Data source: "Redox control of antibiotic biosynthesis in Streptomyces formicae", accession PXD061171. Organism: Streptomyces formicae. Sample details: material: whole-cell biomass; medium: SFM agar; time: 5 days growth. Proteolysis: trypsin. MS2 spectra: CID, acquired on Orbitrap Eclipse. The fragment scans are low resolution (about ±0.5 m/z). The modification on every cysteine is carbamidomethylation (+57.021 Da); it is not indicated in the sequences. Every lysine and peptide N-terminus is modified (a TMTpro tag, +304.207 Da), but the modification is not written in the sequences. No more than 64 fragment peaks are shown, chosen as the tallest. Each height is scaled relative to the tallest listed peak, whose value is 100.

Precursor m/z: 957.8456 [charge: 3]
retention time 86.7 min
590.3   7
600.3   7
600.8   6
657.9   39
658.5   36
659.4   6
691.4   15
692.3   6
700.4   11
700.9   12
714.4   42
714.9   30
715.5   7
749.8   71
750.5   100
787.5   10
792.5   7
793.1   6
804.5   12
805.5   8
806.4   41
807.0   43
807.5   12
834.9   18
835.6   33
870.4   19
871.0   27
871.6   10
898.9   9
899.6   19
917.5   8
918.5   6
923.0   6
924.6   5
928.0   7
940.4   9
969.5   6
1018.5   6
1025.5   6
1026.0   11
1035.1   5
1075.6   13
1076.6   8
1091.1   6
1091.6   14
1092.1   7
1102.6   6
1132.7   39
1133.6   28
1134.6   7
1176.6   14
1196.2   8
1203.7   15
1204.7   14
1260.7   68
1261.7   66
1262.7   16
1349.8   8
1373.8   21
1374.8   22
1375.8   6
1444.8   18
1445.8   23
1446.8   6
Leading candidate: IAAVGAHCDDIAIGAGGTLLTACLAR, probability 99%
PTMs: only the fixed ones
Elemental formula: C116[13C]7H208N34[15N]2O38S2
Share of listed intensity explained: 54%
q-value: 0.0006
Protein's organism: Streptomyces formicae
Neutral mass: 2870.515 Da
Order taken from the database: I1-A6, C8-D9, A22-R26
Labelled peaks: 590.3: y5; 691.4: y6; 804.5: y7; 917.5: y8; 1018.5: y9; 1075.6: y10; 1132.7: y11; 1203.7: y12; 1260.7: y13; 1373.8: y14; 1444.8: y15; 787.5: b6; 924.6: b7; 600.3: b9^2; 657.9: b10^2; 714.4: b11^2; 749.8: b12^2; 806.4: b13^2; 834.9: b14^2; 870.4: b15^2; 898.9: b16^2; 1091.1: b20^2; 692.3: y6 13C; 805.5: y7 13C; 1076.6: y10 13C; 1133.6: y11 13C; 1204.7: y12 13C; 1261.7: y13 13C; 1374.8: y14 13C